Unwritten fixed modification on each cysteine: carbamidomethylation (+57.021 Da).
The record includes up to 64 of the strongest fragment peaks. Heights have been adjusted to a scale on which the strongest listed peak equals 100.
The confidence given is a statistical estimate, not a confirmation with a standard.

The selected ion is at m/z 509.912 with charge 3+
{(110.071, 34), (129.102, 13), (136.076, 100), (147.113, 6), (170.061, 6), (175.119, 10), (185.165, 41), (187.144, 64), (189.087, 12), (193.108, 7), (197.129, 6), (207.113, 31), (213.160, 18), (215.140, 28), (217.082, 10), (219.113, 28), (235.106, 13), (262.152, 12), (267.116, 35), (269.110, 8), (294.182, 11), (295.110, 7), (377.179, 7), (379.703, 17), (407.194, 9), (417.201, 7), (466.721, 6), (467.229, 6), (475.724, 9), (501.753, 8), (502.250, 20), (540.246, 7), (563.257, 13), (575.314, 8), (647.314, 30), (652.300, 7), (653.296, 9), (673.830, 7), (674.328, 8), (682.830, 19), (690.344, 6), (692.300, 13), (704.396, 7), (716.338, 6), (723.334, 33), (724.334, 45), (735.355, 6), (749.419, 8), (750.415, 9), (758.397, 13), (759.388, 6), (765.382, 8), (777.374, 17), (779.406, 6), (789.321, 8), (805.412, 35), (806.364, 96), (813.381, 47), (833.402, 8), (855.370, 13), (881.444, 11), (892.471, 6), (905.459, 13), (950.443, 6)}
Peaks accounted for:
175.119: y1
813.381: y6
407.194: y6^2
950.443: y7
475.724: y7^2
540.246: y8^2
647.314: y10^2
682.830: y11^2
235.106: b2
673.830: y11-H2O^2
207.113: a2
110.071: immonium H
136.076: immonium Y
674.328: y11-H2O^2 isotope
Best candidate: YATLEHPFHCPR 0.99
Formula: C69H98N20O18S | Monoisotopic mass: 1526.7089 Da | Bonds covered: 6 of 11 | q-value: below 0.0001 | From protein: Frizzled-2 (Fzd2, Q9JIP6) | Position in protein: 197-208 | Protein's organism: Mus musculus | Precursor neutral mass: 1526.714 Da | Order not shown by the fragments: T3-L4, P7-P11

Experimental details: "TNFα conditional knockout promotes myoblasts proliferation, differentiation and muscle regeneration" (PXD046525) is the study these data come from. Sample from Mus musculus. Sample conditions: material: primary myoblasts; genotype: floxed control (Tnf flox); time: 2 days differentiation; extract: cytoplasmic protein fraction. The sample was digested using trypsin. The instrument in this experiment was Orbitrap Exploris 480; ions were fragmented by HCD.